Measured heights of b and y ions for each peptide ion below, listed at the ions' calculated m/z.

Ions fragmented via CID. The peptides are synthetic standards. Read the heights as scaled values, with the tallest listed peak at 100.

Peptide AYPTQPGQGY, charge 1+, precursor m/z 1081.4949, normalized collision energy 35
(332.160,1) (b3)
(367.161,1) (y3)
(424.183,1) (y4)
(433.208,1) (b4)
(521.235,82) (y5)
(561.267,3) (b5)
(649.294,5) (y6)
(658.320,1) (b6)
(715.341,2) (b7)
(750.342,1) (y7)
(843.400,14) (b8)
(847.394,100) (y8)
(900.421,7) (b9)
(1010.458,1) (y9)

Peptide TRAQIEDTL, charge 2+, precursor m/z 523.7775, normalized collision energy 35
(229.130,1) (b4++)
(233.150,10) (y2)
(258.156,5) (b2)
(285.672,1) (b5++)
(329.193,1) (b3)
(348.177,7) (y3)
(350.193,1) (b6++)
(407.706,3) (b7++)
(457.252,16) (b4)
(458.230,100) (b8++)
(473.254,1) (y8++)
(477.219,16) (y4)
(570.336,34) (b5)
(590.303,9) (y5)
(699.378,30) (b6)
(718.362,1) (y6)
(789.399,6) (y7)
(814.405,22) (b7)
(915.453,23) (b8)
(945.500,1) (y8)

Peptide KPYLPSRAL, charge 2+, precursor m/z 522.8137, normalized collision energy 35
(203.139,1) (y2)
(226.155,18) (b2)
(272.166,3) (y5++)
(328.708,1) (y6++)
(343.697,1) (b6++)
(359.240,1) (y3)
(389.218,3) (b3)
(410.240,1) (y7++)
(421.748,7) (b7++)
(446.272,2) (y4)
(457.266,15) (b8++)
(458.766,76) (y8++)
(502.302,29) (b4)
(543.325,100) (y5)
(599.355,1) (b5)
(656.409,41) (y6)
(686.387,1) (b6)
(819.472,50) (y7)
(913.525,1) (b8)
(916.525,62) (y8)

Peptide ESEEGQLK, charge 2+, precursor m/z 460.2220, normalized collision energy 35
(147.113,17) (y1)
(217.082,4) (b2)
(223.142,1) (y4++)
(260.197,38) (y2)
(287.663,2) (y5++)
(346.124,9) (b3)
(352.185,28) (y6++)
(388.255,13) (y3)
(395.701,6) (y7++)
(445.277,100) (y4)
(475.167,3) (b4)
(574.320,34) (y5)
(660.247,4) (b6)
(703.362,13) (y6)
(773.331,7) (b7)
(790.394,3) (y7)

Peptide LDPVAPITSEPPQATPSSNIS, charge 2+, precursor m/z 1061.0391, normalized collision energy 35
(326.171,1) (b3)
(425.239,6) (b4)
(496.277,25) (b5)
(593.329,1) (b6)
(604.294,25) (y6)
(705.341,20) (y7)
(706.413,19) (b7)
(776.378,3) (y8)
(807.461,7) (b8)
(894.493,10) (b9)
(904.437,1) (y9)
(1001.490,3) (y10)
(1023.536,87) (b10)
(1098.543,100) (y11)
(1120.589,2) (b11)
(1227.585,9) (y12)
(1314.617,8) (y13)
(1345.700,5) (b13)
(1415.665,21) (y14)
(1416.737,33) (b14)
(1517.785,29) (b15)
(1528.749,1) (y15)
(1625.802,34) (y16)
(1696.839,16) (y17)
(1701.869,1) (b17)
(1788.901,1) (b18)

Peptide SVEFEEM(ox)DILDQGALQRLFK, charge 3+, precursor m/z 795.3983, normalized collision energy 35
(282.187,1) (y4++)
(294.181,1) (y2)
(316.150,6) (b3)
(346.216,1) (y5++)
(402.758,2) (y6++)
(407.265,1) (y3)
(438.277,1) (y7++)
(463.219,4) (b4)
(466.787,8) (y8++)
(530.817,17) (y9++)
(563.366,1) (y4)
(588.330,39) (y10++)
(592.261,4) (b5)
(644.872,24) (y11++)
(691.425,2) (y5)
(701.414,6) (y12++)
(721.304,8) (b6)
(758.928,20) (y13++)
(804.509,1) (y6)
(832.445,21) (y14++)
(868.339,3) (b7)
(875.546,1) (y7)
(896.967,31) (y15++)
(932.568,1) (y8)
(961.488,42) (y16++)
(983.366,3) (b8)
(989.465,2) (b17++)
(1035.022,100) (y17++)
(1046.007,2) (b18++)
(1060.626,6) (y9)
(1096.450,4) (b9)
(1149.078,3) (y19++)
(1175.653,1) (y10)
(1209.534,4) (b10)
(1324.561,3) (b11)
(1401.821,1) (y12)
(1452.620,1) (b12)
(1580.678,1) (b14)
(1693.763,1) (b15)

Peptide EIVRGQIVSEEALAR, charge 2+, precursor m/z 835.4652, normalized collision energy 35
(243.134,1) (b2)
(246.156,1) (y2)
(342.202,5) (b3)
(359.240,2) (y3)
(388.201,1) (y7++)
(398.737,2) (b7++)
(430.277,40) (y4)
(494.277,1) (y9++)
(498.303,17) (b4)
(555.325,4) (b5)
(556.309,4) (b10++)
(558.306,1) (y10++)
(559.320,36) (y5)
(586.817,1) (y11++)
(620.830,6) (b11++)
(656.349,11) (b12++)
(664.868,10) (y12++)
(683.383,7) (b6)
(688.362,9) (y6)
(712.891,1) (b13++)
(714.402,9) (y13++)
(748.409,2) (b14++)
(770.944,100) (y14++)
(775.394,33) (y7)
(796.468,12) (b7)
(874.463,33) (y8)
(895.536,26) (b8)
(982.568,7) (b9)
(987.547,20) (y9)
(1111.611,33) (b10)
(1115.605,9) (y10)
(1172.627,67) (y11)
(1240.653,37) (b11)
(1311.690,24) (b12)
(1328.728,1) (y12)
(1424.774,9) (b13)
(1427.797,1) (y13)
(1495.812,20) (b14)

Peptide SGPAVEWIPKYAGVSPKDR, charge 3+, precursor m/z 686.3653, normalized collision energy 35
(242.114,7) (b3)
(258.150,2) (y4++)
(290.146,1) (y2)
(313.151,12) (b4)
(351.201,3) (y6++)
(379.711,2) (y7++)
(412.219,15) (b5)
(415.230,6) (y8++)
(418.241,2) (y3)
(496.762,8) (y9++)
(515.294,18) (y4)
(533.290,3) (b10++)
(541.262,11) (b6)
(560.809,16) (y10++)
(602.326,19) (y5)
(609.336,85) (y11++)
(650.340,16) (b12++)
(665.878,86) (y12++)
(678.851,1) (b13++)
(701.394,6) (y6)
(727.341,8) (b7)
(728.385,8) (b14++)
(758.416,67) (y7)
(758.917,67) (y13++)
(820.428,6) (b16++)
(823.438,100) (y14++)
(829.453,12) (y8)
(840.425,18) (b8)
(872.973,81) (y15++)
(884.475,8) (b17++)
(908.491,34) (y16++)
(937.478,3) (b9)
(941.989,45) (b18++)
(957.018,8) (y17++)
(985.528,5) (y18++)
(992.516,5) (y9)
(1065.573,2) (b10)
(1120.611,1) (y10)
(1217.664,9) (y11)
(1228.636,1) (b11)
(1299.673,2) (b12)
(1330.748,1) (y12)

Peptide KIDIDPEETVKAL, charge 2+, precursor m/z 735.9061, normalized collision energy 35
(242.186,1) (b2)
(331.234,12) (y3)
(357.213,8) (b3)
(395.221,1) (y7++)
(406.213,1) (b7++)
(430.302,3) (y4)
(443.748,1) (y8++)
(470.297,8) (b4)
(501.261,1) (y9++)
(521.259,2) (b9++)
(531.350,6) (y5)
(570.793,2) (b10++)
(585.324,81) (b5)
(615.317,1) (y11++)
(634.840,6) (b11++)
(660.393,5) (y6)
(670.359,93) (b12++)
(671.859,4) (y12++)
(682.377,1) (b6)
(789.435,1) (y7)
(811.420,7) (b7)
(886.488,100) (y8)
(940.462,14) (b8)
(1001.515,18) (y9)
(1041.510,11) (b9)
(1114.599,12) (y10)
(1140.578,74) (b10)
(1229.626,19) (y11)
(1268.673,9) (b11)
(1339.710,1) (b12)
(1342.710,13) (y12)

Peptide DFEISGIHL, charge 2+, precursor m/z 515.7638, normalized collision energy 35
(263.103,48) (b2)
(269.161,28) (y2)
(320.195,1) (y6++)
(382.245,4) (y3)
(384.716,6) (y7++)
(392.145,59) (b3)
(439.266,42) (y4)
(450.217,13) (b8++)
(458.250,4) (y8++)
(505.229,56) (b4)
(526.298,100) (y5)
(592.261,27) (b5)
(639.382,78) (y6)
(649.283,3) (b6)
(762.367,25) (b7)
(768.425,99) (y7)
(899.426,8) (b8)
(915.493,1) (y8)

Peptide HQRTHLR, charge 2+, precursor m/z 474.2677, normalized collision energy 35
(175.119,70) (y1)
(262.140,4) (b4++)
(266.125,15) (b2)
(288.203,13) (y2)
(330.670,9) (b5++)
(341.709,21) (y5++)
(387.212,39) (b6++)
(405.738,46) (y6++)
(422.226,19) (b3)
(425.262,17) (y3)
(523.274,8) (b4)
(526.310,44) (y4)
(660.332,23) (b5)
(682.411,12) (y5)
(773.417,100) (b6)
(810.469,4) (y6)

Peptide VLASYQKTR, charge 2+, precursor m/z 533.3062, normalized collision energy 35
(175.119,4) (y1)
(213.160,19) (b2)
(276.167,9) (y2)
(284.197,7) (b3)
(348.195,4) (y5++)
(371.229,2) (b4)
(391.711,15) (y6++)
(404.262,8) (y3)
(427.230,100) (y7++)
(446.250,2) (b8++)
(483.772,52) (y8++)
(662.351,4) (b6)
(695.383,18) (y5)
(782.416,39) (y6)
(790.446,3) (b7)
(853.453,75) (y7)
(891.493,5) (b8)
(966.537,2) (y8)